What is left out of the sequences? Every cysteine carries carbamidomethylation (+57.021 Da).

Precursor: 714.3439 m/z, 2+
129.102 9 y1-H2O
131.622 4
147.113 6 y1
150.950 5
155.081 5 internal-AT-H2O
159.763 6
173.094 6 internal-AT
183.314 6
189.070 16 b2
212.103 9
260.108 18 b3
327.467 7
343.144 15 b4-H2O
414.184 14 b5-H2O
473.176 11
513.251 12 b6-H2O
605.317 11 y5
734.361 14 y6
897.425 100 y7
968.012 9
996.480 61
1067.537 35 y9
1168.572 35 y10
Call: MGATAVYELDTEK
Chance of being right: 99%
Next best: none
Mods: none | Chemical formula: C61H98N14O23S | Mass error: +5.8 ppm | Matched intensity: 72% | Order not fixed by the main ion series: M1-G2, A5-V6, L9-E12

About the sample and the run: Organism: Homo sapiens. MS2 fragmentation method: HCD.